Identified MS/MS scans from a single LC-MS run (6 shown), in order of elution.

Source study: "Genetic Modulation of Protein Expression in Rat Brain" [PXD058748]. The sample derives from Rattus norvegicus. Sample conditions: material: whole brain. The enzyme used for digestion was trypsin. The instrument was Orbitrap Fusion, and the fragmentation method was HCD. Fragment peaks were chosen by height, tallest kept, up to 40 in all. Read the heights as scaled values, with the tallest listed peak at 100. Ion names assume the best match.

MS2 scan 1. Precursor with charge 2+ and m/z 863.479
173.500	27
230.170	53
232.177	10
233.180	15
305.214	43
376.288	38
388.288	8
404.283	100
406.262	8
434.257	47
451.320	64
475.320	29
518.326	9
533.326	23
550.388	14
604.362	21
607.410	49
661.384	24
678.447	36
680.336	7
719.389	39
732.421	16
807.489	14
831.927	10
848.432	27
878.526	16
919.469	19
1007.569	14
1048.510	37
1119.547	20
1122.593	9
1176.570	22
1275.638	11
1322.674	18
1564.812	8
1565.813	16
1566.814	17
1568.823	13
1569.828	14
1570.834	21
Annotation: 305.214 intact tag, 376.288 a1, 404.283 b1, 451.320 y1, 475.320 b2, 550.388 y2, 604.362 b3, 607.410 y3, 678.447 y4, 719.389 b4, 807.489 y5, 848.432 b5, 878.526 y6, 919.469 b6, 1007.569 y7, 1048.510 b7, 1119.547 b8, 1122.593 y8, 1176.570 b9, 1275.638 b10, 1322.674 y10
Proposed sequence: [TMTpro]-VAEDEAEAGVK[TMTpro]
How sure: 99%
Other possibilities: -
Modifications: a TMTpro tag on the N-terminus and a TMTpro tag on K11
Chemical formula: C62[13C]14H126N14[15N]4O26
Theoretical neutral mass: 1724.9442 Da
Precursor neutral mass: 1724.943 Da

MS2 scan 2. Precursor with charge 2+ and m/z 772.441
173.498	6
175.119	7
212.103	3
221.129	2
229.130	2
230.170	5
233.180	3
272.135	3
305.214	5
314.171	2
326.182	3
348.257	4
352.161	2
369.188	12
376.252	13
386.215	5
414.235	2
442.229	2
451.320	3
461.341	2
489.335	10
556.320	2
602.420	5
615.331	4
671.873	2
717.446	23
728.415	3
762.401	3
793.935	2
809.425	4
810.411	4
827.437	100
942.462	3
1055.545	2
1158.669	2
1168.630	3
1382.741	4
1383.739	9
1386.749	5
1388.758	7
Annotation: 175.119 y1, 212.103 int PN, 272.135 y2-17, 305.214 intact tag, 348.257 a1, 369.188 y3-17, 376.252 b1, 386.215 y3, 442.229 int PSSGL, 461.341 a2, 489.335 b2, 556.320 y5, 602.420 b3, 717.446 b4, 809.425 y8-18, 810.411 y8-17, 827.437 y8, 942.462 y9, 1055.545 y10, 1158.669 b9, 1168.630 y11
Proposed sequence: [TMTpro]-ALIDPSSGLPNR
How sure: 99%
Other possibilities: -
Modifications: a TMTpro tag on the N-terminus
Chemical formula: C61[13C]7H115N17[15N]2O21
Theoretical neutral mass: 1542.8690 Da
Precursor neutral mass: 1542.867 Da

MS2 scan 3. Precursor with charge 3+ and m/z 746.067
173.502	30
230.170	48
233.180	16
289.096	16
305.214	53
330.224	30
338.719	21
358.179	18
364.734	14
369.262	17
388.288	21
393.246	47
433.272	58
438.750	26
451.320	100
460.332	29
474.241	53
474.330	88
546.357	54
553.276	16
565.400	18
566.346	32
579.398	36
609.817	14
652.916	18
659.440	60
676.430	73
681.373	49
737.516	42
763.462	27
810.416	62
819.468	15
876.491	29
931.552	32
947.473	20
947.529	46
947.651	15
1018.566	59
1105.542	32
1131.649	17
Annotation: 289.096 int C[Carbamidomethyl]GA, 305.214 intact tag, 433.272 b1, 451.320 y1, 474.241 y5^2, 546.357 b2, 553.276 y7^2, 566.346 y2, 609.817 y8^2, 659.440 b3, 681.373 y3, 810.416 y4, 819.468 b4, 876.491 b5, 947.473 y5, 947.529 b6, 1018.566 b7, 1105.542 y7, 1131.649 b8
Proposed sequence: [TMTpro]-QLLC[Carbamidomethyl]GAAIGTHEDDK[TMTpro]
How sure: 99%
Other possibilities: -
Modifications: a TMTpro tag on the N-terminus, carbamidomethylation on C4 and a TMTpro tag on K15
Chemical formula: C83[13C]14H160N22[15N]4O31S
Theoretical neutral mass: 2235.1815 Da
Precursor neutral mass: 2235.179 Da

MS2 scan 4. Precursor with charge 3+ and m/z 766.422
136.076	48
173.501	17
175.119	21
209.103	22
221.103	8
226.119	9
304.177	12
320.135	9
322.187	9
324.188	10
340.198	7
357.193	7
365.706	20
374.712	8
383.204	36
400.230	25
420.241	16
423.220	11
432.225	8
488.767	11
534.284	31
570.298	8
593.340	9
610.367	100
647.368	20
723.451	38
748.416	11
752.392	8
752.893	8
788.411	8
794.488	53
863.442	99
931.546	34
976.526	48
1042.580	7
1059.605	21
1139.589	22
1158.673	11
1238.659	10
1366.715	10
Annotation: 136.076 imm(Y), 175.119 y1, 209.103 int HA, 226.119 int PQ, 322.187 int HAI, 383.204 y3-17, 400.230 y3, 420.241 b1, 534.284 b2, 593.340 y5-17, 610.367 y5, 647.368 b3, 723.451 y6, 748.416 b4, 752.392 b10^2, 752.893 b10^2+i, 794.488 y7, 863.442 b5, 931.546 y8, 976.526 b6, 1042.580 y9-17, 1059.605 y9, 1139.589 b7, 1158.673 y10, 1238.659 b8, 1366.715 b9
Proposed sequence: [TMTpro]-DNLTDLYVQHAIPLPQR
How sure: 99%
Other possibilities: -
Modifications: a TMTpro tag on the N-terminus
Chemical formula: C97[13C]7H166N26[15N]2O30
Theoretical neutral mass: 2296.2500 Da
Precursor neutral mass: 2296.244 Da

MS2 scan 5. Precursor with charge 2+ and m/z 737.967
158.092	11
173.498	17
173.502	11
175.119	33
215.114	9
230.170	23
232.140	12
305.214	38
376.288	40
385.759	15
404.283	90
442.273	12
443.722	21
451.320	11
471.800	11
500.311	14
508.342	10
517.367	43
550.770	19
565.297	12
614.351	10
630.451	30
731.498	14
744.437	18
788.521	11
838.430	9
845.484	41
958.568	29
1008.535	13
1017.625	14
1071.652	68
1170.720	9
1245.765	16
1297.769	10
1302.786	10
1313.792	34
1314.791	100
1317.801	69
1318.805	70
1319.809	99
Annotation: 158.092 y1-17, 175.119 y1, 215.114 y2-17, 232.140 y2, 305.214 intact tag, 376.288 a1, 404.283 b1, 517.367 b2, 630.451 b3, 731.498 b4, 744.437 y8, 788.521 b5, 845.484 y9, 958.568 y10, 1017.625 b8, 1071.652 y11
Proposed sequence: [TMTpro]-VLITGATGLLGR
How sure: 99%
Other possibilities: -
Modifications: a TMTpro tag on the N-terminus
Chemical formula: C60[13C]7H120N16[15N]2O18
Theoretical neutral mass: 1473.9204 Da
Precursor neutral mass: 1473.919 Da

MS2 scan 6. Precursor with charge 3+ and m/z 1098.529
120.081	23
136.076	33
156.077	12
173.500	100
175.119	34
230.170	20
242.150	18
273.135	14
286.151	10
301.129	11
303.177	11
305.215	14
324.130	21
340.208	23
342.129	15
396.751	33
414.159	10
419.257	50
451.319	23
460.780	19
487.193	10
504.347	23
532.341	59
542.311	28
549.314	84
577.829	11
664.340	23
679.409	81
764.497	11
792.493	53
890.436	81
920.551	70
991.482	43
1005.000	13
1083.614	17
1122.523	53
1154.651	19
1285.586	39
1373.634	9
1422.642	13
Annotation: 120.081 imm(F), 136.076 imm(Y), 175.119 y1, 242.150 int LQ, 273.135 int HY-28, 286.151 y2-17, 301.129 int HY, 303.177 y2, 305.215 intact tag, 324.130 int GEH, 342.129 int PED, 419.257 b1, 487.193 int GEHY, 504.347 a2, 532.341 b2, 549.314 y4, 664.340 y5, 679.409 b3, 764.497 a4, 792.493 b4, 890.436 y7, 920.551 b5, 991.482 y8, 1005.000 b15^2, 1083.614 b6, 1122.523 y9, 1154.651 b7, 1285.586 y10, 1422.642 y11
Proposed sequence: [TMTpro]-NIFLQYASTEVDGEHYMTPEDFVQR
How sure: 99%
Other possibilities: -
Modifications: a TMTpro tag on the N-terminus
Chemical formula: C141[13C]7H218N34[15N]2O47S
Theoretical neutral mass: 3292.5671 Da
Precursor neutral mass: 3292.565 Da